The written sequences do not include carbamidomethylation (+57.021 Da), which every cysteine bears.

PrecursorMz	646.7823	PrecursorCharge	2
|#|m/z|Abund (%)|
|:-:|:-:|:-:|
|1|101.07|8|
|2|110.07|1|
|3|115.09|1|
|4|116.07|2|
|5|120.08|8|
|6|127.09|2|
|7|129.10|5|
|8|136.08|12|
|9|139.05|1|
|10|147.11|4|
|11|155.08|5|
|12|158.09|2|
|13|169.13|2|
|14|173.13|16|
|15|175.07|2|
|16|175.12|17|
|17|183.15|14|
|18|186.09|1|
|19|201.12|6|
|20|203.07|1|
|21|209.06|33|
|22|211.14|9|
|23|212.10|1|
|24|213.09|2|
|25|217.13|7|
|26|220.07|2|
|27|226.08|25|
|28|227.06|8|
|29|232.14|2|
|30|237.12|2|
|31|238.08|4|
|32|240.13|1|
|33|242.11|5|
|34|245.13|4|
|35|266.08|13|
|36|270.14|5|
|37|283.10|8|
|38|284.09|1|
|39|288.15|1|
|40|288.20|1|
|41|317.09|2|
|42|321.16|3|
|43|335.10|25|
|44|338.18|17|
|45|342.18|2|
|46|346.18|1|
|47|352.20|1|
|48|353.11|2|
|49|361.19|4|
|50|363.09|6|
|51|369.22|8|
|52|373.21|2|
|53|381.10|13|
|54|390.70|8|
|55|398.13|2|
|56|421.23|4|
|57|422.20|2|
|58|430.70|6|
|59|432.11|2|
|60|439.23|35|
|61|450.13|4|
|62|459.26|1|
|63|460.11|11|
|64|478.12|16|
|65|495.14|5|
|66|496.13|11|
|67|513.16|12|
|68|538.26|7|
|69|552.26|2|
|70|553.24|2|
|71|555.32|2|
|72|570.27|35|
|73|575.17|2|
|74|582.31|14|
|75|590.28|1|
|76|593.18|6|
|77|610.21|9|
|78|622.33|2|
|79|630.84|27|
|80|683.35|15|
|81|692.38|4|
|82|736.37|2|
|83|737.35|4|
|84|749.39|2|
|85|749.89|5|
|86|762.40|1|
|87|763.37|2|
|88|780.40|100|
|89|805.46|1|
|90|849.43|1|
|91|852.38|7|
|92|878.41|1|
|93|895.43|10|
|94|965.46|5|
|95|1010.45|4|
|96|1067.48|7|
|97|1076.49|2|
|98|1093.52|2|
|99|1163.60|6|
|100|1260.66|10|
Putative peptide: (pyro)-QNGDDPLMTYR
Reliability: 0.99
Other candidates: none close
Modifications: cyclisation to pyroglutamate on the N-terminus
Calculated monoisotopic mass: 1291.5503 Da
Precursor mass error: -0.2 ppm
Explained intensity: 59%
Protein match: Prelamin-A/C (Lmna, P48678)
Peak labels:
mz,ion
101.07,immonium Q
136.08,immonium Y
158.09,y(1)-NH3
175.12,y(1)
183.15,int(PL-CO)
209.06,b(2)-NH3
211.14,int(PL)
213.09,int(DP)
226.08,b(2)
266.08,b(3)-NH3
283.10,b(3)
321.16,y(2)-NH3
338.18,y(2)
342.18,y(5)^2
381.10,b(4)-NH3
390.70,y(6)^2
398.13,b(4)
422.20,y(3)-NH3
439.23,y(3)
495.14,b(5)-H2O
496.13,b(5)-NH3
513.16,b(5)
552.26,y(4)-H2O
553.24,y(4)-NH3
570.27,y(4)
593.18,b(6)-NH3
610.21,b(6)
683.35,y(5)
762.40,y(6)-H2O
780.40,y(6)
878.41,y(7)-NH3
895.43,y(7)
1010.45,y(8)
1067.48,y(9)

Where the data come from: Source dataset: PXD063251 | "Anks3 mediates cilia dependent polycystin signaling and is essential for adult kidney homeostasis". Sample origin: Mus musculus. Recorded for this sample: strain: Pkd1 flox/flox; Pax8rtTA; TetOCre; material: primary kidney cell culture; extract: anti-Anks3 immunoprecipitate, 75 kDa gel band. For digestion, trypsin was used. What were the spectra measured on? Q Exactive Plus.